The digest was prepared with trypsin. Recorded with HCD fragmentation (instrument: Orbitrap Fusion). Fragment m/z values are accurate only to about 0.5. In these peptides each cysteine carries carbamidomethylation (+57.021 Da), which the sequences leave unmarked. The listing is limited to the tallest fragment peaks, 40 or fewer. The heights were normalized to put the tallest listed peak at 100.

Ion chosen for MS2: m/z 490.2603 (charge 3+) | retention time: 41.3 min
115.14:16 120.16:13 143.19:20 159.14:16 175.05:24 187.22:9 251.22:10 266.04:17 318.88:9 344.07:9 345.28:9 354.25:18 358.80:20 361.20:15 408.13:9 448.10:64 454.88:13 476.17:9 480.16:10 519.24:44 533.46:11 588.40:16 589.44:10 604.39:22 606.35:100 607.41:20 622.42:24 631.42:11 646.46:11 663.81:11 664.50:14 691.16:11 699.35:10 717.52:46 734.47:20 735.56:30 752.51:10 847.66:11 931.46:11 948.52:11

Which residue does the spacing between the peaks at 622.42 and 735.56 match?
The step is 113.14; leucine or isoleucine (L/I) has residue mass 113.08 and matches it.

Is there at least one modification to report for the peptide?
No modification to report.

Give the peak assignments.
{"y1": 175.05, "y2": 361.20, "y3": 448.10, "y4": 519.24, "y5": 606.35, "y6": 734.47, "y7": 847.66, "y8": 948.52, "y12(2+)": 663.81, "y13(2+)": 699.35, "b2": 143.19, "b5": 408.13, "b7": 622.42, "b8": 735.56, "b10(2+)": 476.17, "y5-H2O": 588.40, "b7-H2O": 604.39, "a2": 115.14, "b8-H2O or y6-NH3": 717.52, "imm(W)": 159.14, "y5+i": 607.41}

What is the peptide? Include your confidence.
AAGAHLTLQSASWR
Confidence: near certain, 99%
Close rivals: none

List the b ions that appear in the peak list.
b2, b5, b7, b8 and b10.